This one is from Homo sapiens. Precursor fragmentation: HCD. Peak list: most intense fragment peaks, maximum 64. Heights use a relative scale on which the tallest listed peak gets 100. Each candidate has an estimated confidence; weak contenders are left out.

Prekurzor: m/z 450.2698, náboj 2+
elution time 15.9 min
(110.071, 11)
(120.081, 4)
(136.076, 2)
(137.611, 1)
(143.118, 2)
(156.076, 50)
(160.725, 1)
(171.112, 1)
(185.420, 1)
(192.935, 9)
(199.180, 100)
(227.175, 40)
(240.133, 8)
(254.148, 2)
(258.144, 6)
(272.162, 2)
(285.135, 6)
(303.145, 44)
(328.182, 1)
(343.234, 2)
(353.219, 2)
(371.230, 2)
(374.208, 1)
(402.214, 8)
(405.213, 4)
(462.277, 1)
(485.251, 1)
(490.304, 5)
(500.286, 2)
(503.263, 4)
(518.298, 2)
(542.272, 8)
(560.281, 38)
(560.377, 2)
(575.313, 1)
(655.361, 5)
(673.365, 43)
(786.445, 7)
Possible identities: {"LLIGTVFH": "65%", "ILIGTVFH": "30%"}
The sequence fits with Ile and with Leu.
Interpreted peaks, assuming the first:
(110.071, 11) [imm H]
(120.081, 4) [imm F]
(136.076, 2) [?]
(137.611, 1) [?]
(143.118, 2) [int. IG-CO]
(156.076, 50) [y_1]
(160.725, 1) [?]
(171.112, 1) [int. IG]
(185.420, 1) [?]
(192.935, 9) [?]
(199.180, 100) [a_2]
(227.175, 40) [b_2]
(240.133, 8) [int. GTV-H2O]
(254.148, 2) [int. IGT-H2O]
(258.144, 6) [int. GTV]
(272.162, 2) [int. IGT]
(285.135, 6) [y_2-H2O]
(303.145, 44) [y_2]
(328.182, 1) [y_6-H2O++]
(343.234, 2) [?]
(353.219, 2) [?]
(371.230, 2) [int. IGTV]
(374.208, 1) [?]
(402.214, 8) [y_3]
(405.213, 4) [int. GTVF]
(462.277, 1) [?]
(485.251, 1) [y_4-H2O]
(490.304, 5) [?]
(500.286, 2) [?]
(503.263, 4) [y_4]
(518.298, 2) [?]
(542.272, 8) [y_5-H2O]
(560.281, 38) [y_5]
(560.377, 2) [?]
(575.313, 1) [?]
(655.361, 5) [y_6-H2O]
(673.365, 43) [y_6]
(786.445, 7) [y_7]